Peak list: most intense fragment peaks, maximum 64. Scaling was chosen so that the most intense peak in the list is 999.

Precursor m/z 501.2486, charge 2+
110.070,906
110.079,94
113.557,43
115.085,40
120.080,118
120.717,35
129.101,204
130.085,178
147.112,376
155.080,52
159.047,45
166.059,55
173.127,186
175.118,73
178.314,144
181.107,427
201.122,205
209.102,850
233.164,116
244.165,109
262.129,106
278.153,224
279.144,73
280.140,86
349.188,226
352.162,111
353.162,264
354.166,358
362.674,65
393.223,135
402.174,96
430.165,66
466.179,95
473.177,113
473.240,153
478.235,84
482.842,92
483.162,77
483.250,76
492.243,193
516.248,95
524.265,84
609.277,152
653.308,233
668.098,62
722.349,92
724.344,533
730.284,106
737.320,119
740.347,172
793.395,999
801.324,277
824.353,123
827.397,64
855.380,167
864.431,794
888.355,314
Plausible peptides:
* HAAIMEAMK (99%)
PTMs: none; Precursor error: -0.8 ppm; Explained intensity: 65%; Bonds covered: 8 of 8; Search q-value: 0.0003
Peak labels:
- immonium H, 110.07
- y1-18, 129.10
- y1-17, 130.09
- y1, 147.11
- a2, 181.11
- b2, 209.10
- b3-18, 262.13
- y2, 278.15
- b3, 280.14
- y3, 349.19
- y6-17^2, 353.16
- b7^2, 362.67
- b4, 393.22
- y4, 478.24
- precursor-18^2, 492.24
- b5, 524.27
- y5, 609.28
- b6, 653.31
- y6, 722.35
- b7, 724.34
- y7, 793.40
- b8, 855.38
- y8, 864.43

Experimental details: Species listed for the study: Yarrowia lipolytica and Rhodotorula toruloides. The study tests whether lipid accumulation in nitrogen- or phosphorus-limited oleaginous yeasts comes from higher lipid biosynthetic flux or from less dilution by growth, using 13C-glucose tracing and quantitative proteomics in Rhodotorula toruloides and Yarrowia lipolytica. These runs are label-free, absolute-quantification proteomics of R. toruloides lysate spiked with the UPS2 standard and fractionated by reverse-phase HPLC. Experimental condition: strain: IFO0880; material: cells; method: label-free data-dependent acquisition, Orbitrap Fusion Lumos. Proteins were digested with trypsin. MS/MS fragmentation: HCD.